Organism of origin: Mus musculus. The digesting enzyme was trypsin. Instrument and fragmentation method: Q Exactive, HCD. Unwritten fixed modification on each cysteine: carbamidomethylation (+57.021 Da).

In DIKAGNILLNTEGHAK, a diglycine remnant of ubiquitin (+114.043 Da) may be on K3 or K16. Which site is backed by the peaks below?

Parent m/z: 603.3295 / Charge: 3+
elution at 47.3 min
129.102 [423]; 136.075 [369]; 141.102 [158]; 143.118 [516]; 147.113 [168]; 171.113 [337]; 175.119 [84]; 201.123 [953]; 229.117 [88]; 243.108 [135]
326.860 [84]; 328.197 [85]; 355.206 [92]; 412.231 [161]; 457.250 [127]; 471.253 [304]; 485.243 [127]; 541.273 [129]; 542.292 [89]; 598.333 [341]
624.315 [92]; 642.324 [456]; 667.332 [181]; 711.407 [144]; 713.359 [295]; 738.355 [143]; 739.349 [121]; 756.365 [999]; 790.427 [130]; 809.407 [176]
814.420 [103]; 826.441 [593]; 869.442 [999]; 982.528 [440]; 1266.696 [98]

Take y6 at 642.324, b7 at 826.441 and y8 at 869.442: this evidence fits K3 and not K16. Answer: K3 (DIK[GG]AGNILLNTEGHAK).

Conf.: 0.99
Peak assignments: y1-H2O (129.102) | y1 (147.113) | a2 (201.123) | b2 (229.117) | internal-AGN (243.108) | y3 (355.206) | y4 (412.231) | b3 (471.253) | internal-K[GG]AGN (485.243) | y5 (541.273) | b4 (542.292) | y6-H2O (624.315) | y6 (642.324) | b6 (713.359) | y7-H2O (738.355) | y7-NH3 (739.349) | y7 (756.365) | y14 2+ (790.427) | b7-NH3 (809.407) | b7 (826.441) | y8 (869.442) | y9 (982.528) | y12 (1266.696)